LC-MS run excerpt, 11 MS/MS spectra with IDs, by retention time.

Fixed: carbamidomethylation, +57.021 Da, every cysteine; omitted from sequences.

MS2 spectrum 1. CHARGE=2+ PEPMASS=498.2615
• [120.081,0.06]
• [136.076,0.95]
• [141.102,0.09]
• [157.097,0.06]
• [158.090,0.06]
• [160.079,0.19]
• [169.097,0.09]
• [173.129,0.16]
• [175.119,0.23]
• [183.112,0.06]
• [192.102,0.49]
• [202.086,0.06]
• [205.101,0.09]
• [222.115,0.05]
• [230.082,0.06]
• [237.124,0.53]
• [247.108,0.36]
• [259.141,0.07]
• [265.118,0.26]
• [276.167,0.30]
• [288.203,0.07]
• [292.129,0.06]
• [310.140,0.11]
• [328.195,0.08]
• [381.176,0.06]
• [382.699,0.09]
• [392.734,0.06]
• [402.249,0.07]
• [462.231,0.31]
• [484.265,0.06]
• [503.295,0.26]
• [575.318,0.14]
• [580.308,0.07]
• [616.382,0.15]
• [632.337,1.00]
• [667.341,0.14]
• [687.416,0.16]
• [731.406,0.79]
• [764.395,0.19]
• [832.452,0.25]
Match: YTVGLGQ(deam)TR
Confidence: secure, 99%
Precursor neutral mass: 994.508 Da
Identified fragments: 136.076 (imm(Y)); 157.097 (internal VG); 158.090 (y1-NH3); 175.119 (y1); 237.124 (a2); 247.108 (b2-H2O); 259.141 (y2-NH3); 265.118 (b2); 276.167 (y2); 462.231 (y4); 575.318 (y5); 632.337 (y6); 731.406 (y7); 832.452 (y8)

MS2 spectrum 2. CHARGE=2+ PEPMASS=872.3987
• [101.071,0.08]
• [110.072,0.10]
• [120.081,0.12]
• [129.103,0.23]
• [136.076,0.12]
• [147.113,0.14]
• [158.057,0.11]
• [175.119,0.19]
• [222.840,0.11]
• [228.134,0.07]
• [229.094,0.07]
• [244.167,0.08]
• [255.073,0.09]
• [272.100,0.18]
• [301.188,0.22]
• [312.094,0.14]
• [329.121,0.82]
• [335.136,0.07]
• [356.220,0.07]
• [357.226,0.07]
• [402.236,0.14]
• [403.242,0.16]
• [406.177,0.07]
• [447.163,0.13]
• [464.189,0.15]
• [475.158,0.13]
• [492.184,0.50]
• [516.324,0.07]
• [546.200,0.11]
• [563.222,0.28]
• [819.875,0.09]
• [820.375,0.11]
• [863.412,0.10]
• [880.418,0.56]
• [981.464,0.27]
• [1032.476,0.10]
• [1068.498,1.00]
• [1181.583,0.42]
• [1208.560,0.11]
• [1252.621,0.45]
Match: (carb)-NNGYAISTPTSEQYR
Confidence: secure, 99%
Precursor neutral mass: 1742.783 Da
Identified fragments: 101.071 (imm(Q)); 136.076 (imm(Y)); 158.057 (b1); 175.119 (y1); 255.073 (b2-NH3); 272.100 (b2); 312.094 (b3-NH3); 329.121 (b3); 335.136 (internal NGY); 406.177 (internal NGYA); 464.189 (a4); 475.158 (b4-NH3); 492.184 (b4); 546.200 (b5-NH3); 563.222 (b5); 880.418 (y7); 981.464 (y8); 1068.498 (y9); 1181.583 (y10); 1252.621 (y11)

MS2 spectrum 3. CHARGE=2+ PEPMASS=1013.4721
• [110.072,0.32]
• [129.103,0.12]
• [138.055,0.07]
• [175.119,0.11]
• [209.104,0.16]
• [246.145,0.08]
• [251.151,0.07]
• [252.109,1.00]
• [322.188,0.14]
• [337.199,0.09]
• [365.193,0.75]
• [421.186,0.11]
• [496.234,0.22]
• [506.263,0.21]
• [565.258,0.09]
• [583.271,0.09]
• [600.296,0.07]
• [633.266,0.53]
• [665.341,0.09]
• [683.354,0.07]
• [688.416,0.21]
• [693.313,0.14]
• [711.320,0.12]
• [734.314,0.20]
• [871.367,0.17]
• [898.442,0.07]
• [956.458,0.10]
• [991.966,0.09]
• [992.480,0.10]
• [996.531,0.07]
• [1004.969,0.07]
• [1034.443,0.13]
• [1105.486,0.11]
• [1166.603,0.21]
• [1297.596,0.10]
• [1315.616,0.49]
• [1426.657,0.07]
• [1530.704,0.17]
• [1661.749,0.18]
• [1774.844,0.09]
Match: (carb)-AHLMSQPLAYHTPDCNK
Confidence: secure, 99%
Precursor neutral mass: 2024.930 Da
Identified fragments: 110.072 (imm(H)); 129.103 (y1-H2O); 251.151 (internal HL); 252.109 (b2); 337.199 (a3); 365.193 (b3); 421.186 (y3); 496.234 (b4); 565.258 (b5-H2O); 583.271 (b5); 633.266 (y5); 683.354 (internal PLAYHT); 693.313 (b6-H2O); 711.320 (b6); 734.314 (y6); 871.367 (y7); 956.458 (y16++); 992.480 (b9); 1004.969 (prec-NH3++); 1034.443 (y8); 1105.486 (y9); 1297.596 (y11-H2O); 1315.616 (y11); 1426.657 (y12-NH3); 1530.704 (y13); 1661.749 (y14); 1774.844 (y15)

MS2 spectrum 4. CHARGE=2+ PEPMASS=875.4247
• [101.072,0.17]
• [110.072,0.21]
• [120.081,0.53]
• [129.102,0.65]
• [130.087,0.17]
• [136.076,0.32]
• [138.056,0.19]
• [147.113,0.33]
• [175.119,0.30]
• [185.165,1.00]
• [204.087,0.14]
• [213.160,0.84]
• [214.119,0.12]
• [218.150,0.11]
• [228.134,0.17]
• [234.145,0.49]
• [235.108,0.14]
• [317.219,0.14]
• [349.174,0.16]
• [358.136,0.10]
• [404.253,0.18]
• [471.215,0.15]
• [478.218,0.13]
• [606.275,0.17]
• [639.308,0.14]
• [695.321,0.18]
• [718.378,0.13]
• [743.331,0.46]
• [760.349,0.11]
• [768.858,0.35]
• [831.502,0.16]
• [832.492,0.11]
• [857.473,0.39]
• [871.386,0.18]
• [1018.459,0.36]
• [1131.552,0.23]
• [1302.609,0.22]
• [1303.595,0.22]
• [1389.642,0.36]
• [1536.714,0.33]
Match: IVFSGNLFQHQEDSK via the M+1 peak
Confidence: probable, 90%
Precursor neutral mass: 1748.835 Da (M+1 peak)
Identified fragments: 101.072 (imm(Q)); 110.072 (imm(H)); 120.081 (imm(F)); 129.102 (y1-H2O); 130.087 (y1-NH3); 147.113 (y1); 185.165 (a2); 213.160 (b2); 228.134 (internal NL); 234.145 (y2); 235.108 (internal FS); 349.174 (y3); 478.218 (y4); 606.275 (y5); 695.321 (y12++); 743.331 (y6); 760.349 (y13-NH3++); 768.858 (y13++); 871.386 (y7); 1018.459 (y8); 1131.552 (y9); 1302.609 (y11); 1389.642 (y12); 1536.714 (y13)

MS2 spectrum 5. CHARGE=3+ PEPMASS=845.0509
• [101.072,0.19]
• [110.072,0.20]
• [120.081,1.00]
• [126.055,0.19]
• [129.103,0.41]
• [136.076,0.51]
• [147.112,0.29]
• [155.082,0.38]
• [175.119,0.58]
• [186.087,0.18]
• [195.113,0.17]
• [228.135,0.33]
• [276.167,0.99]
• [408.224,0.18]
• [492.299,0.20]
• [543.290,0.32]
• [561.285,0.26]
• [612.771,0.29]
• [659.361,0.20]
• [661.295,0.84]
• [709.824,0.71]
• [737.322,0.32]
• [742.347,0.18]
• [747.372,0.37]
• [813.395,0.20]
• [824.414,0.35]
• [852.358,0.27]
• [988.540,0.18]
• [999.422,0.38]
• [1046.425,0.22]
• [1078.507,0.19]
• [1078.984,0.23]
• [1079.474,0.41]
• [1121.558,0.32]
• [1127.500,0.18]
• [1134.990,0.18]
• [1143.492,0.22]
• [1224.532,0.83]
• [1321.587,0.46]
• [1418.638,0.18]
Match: FTEGNITYTSPPPQFDSCVDTR via the M+1 peak
Confidence: probable, 90%
Precursor neutral mass: 2532.131 Da (M+1 peak)
Identified fragments: 101.072 (imm(Q)); 120.081 (imm(F)); 136.076 (imm(Y)); 175.119 (y1); 195.113 (internal PP); 228.135 (internal NI); 276.167 (y2); 612.771 (y10++); 661.295 (y11++); 709.824 (y12++); 737.322 (y6); 852.358 (y7); 999.422 (y8); 1224.532 (y10); 1321.587 (y11); 1418.638 (y12)

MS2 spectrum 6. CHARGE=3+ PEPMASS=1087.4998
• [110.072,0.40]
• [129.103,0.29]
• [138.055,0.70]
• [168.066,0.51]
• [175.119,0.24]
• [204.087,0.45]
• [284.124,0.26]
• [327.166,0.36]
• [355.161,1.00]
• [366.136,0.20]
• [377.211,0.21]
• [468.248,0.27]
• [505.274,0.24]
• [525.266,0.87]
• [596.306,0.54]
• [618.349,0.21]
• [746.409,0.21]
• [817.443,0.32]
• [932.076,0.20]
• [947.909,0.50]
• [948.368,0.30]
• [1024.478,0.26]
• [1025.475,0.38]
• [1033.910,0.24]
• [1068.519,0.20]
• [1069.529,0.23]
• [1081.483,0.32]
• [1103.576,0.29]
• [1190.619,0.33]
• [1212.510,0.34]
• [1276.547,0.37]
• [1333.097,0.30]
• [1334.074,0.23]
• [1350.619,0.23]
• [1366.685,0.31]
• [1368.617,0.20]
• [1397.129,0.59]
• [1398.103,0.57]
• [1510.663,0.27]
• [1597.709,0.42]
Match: (pyro)-QTAALGALKEEVGDCHSCCSGTQAQLQTTR
Confidence: secure, 99%
Precursor neutral mass: 3259.478 Da
Identified fragments: 110.072 (imm(H)); 175.119 (y1); 284.124 (b3); 327.166 (a4); 355.161 (b4); 377.211 (y3); 468.248 (b5); 505.274 (y4); 525.266 (b6); 596.306 (b7); 618.349 (y5); 746.409 (y6); 817.443 (y7); 947.909 (y16++); 1033.910 (y18++); 1081.483 (prec-H2O+++); 1103.576 (y10); 1190.619 (y11); 1212.510 (y21++); 1276.547 (y22++); 1333.097 (y23++); 1350.619 (y12); 1366.685 (b14); 1368.617 (y24++); 1397.129 (y25++); 1510.663 (y13); 1597.709 (y14)

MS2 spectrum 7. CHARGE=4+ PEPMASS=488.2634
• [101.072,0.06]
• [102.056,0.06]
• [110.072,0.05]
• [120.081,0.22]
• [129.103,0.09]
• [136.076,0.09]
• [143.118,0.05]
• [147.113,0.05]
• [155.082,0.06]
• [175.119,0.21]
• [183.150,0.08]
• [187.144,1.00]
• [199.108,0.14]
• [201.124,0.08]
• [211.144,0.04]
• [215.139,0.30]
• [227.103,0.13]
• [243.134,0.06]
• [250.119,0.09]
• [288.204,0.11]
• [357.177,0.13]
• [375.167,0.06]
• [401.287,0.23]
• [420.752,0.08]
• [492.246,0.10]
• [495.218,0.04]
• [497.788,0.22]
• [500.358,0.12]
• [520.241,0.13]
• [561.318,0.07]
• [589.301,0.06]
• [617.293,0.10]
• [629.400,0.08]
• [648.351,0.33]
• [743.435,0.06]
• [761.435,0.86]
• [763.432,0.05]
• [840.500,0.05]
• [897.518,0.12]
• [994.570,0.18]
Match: LENYPIPEPGPNEVLLR
Confidence: secure, 99%
Precursor neutral mass: 1949.024 Da
Identified fragments: 102.056 (imm(E)); 136.076 (imm(Y)); 175.119 (y1); 215.139 (a2); 243.134 (b2); 288.204 (y2); 357.177 (b3); 375.167 (internal NYP); 401.287 (y3); 420.752 (y7++); 492.246 (a4); 495.218 (internal PGPNE); 497.788 (y9++); 500.358 (y4); 520.241 (b4); 589.301 (a5); 617.293 (b5); 629.400 (y5); 840.500 (y7); 897.518 (y8); 994.570 (y9)

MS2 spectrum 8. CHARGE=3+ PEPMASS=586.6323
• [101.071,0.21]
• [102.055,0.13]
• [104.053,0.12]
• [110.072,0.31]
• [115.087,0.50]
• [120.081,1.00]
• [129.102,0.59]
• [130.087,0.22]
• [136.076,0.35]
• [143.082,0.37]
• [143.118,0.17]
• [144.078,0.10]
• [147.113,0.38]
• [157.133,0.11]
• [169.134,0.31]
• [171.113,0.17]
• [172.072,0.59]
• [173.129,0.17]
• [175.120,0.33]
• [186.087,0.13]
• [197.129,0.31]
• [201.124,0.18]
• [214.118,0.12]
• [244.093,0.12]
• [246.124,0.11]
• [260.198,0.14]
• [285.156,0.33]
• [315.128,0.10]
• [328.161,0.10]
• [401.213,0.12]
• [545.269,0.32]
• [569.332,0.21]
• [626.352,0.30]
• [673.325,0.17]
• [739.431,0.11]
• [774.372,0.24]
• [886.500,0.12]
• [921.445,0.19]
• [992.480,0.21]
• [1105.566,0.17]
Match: (carb)-VANEPVLAFTQGSPER
Confidence: secure, 99%
Precursor neutral mass: 1756.875 Da
Identified fragments: 101.071 (imm(Q)); 102.055 (imm(E)); 115.087 (a1); 120.081 (imm(F)); 143.082 (b1); 175.120 (y1); 214.118 (b2); 315.128 (internal ANE); 328.161 (b3); 401.213 (y3); 545.269 (y5); 673.325 (y6); 774.372 (y7); 921.445 (y8); 992.480 (y9); 1105.566 (y10)

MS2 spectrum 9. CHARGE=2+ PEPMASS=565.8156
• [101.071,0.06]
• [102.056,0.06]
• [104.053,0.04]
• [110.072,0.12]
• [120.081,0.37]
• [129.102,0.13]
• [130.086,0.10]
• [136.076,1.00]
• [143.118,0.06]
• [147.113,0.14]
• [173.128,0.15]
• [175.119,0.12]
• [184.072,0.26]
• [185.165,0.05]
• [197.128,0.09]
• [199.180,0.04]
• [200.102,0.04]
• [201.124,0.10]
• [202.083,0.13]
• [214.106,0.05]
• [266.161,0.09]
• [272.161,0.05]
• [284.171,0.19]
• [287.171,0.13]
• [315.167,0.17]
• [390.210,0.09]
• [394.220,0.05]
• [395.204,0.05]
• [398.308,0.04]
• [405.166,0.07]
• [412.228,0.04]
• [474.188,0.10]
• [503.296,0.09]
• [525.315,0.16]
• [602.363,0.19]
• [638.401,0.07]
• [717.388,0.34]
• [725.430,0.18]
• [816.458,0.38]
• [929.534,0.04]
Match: (carb)-SAIVDVLTNR
Confidence: probable, 90%
Precursor neutral mass: 1129.617 Da
Identified fragments: 175.119 (y1); 184.072 (b2-H2O); 202.083 (b2); 287.171 (a3); 315.167 (b3); 390.210 (y3); 503.296 (y4); 602.363 (y5); 717.388 (y6); 816.458 (y7); 929.534 (y8)

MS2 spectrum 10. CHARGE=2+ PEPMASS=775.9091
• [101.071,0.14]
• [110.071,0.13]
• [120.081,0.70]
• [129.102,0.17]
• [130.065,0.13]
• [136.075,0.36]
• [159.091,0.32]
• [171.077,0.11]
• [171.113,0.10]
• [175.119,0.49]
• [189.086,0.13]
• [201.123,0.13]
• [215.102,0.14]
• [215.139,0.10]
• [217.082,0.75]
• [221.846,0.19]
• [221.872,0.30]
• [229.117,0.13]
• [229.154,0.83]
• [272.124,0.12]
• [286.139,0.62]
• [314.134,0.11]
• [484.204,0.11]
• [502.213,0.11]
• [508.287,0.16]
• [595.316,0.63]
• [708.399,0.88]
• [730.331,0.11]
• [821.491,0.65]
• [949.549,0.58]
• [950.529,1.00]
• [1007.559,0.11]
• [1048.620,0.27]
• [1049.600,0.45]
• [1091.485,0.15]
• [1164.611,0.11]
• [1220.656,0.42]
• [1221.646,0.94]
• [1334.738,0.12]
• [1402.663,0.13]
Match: TDIGDVQ(deam)ILSSFVR
Confidence: secure, 99%
Precursor neutral mass: 1549.804 Da
Identified fragments: 120.081 (imm(F)); 171.113 (internal IG); 175.119 (y1); 189.086 (a2); 201.123 (internal LS); 215.102 (internal DV); 217.082 (b2); 229.117 (internal DI); 272.124 (internal GDV); 286.139 (internal DIG); 484.204 (b5-H2O); 502.213 (b5); 508.287 (y4); 595.316 (y5); 708.399 (y6); 730.331 (b7); 821.491 (y7); 950.529 (y8); 1049.600 (y9); 1164.611 (y10); 1221.646 (y11); 1334.738 (y12)

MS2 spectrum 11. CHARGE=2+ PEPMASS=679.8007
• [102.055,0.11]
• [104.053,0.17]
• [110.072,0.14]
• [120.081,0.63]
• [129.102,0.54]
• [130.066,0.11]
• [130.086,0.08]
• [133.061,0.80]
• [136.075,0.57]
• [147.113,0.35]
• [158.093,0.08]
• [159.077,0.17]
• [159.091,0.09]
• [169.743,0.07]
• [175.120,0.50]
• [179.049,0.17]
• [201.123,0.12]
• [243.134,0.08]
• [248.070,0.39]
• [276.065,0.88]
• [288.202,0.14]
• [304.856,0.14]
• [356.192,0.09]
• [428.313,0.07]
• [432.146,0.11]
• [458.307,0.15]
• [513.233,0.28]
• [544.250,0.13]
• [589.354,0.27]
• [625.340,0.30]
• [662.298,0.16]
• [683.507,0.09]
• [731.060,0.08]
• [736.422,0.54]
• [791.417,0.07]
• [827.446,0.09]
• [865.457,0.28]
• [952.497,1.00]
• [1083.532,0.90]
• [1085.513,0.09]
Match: N(deam)CMSEFMGLIR
Confidence: secure, 99%
Precursor neutral mass: 1357.587 Da
Identified fragments: 102.055 (imm(E)); 104.053 (imm(M)); 120.081 (imm(F)); 158.093 (y1-NH3); 175.120 (y1); 248.070 (a2); 276.065 (b2); 288.202 (y2); 458.307 (y4); 589.354 (y5); 736.422 (y6); 865.457 (y7); 952.497 (y8); 1083.532 (y9)

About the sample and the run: Biological source: Homo sapiens. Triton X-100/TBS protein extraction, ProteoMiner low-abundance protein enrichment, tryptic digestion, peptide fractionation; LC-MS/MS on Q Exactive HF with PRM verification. Conditions of this sample: material: liver tissue; method: LC-MS/MS, Q Exactive HF. Proteins were subjected to digestion with trypsin. The peptide ions were fragmented by HCD.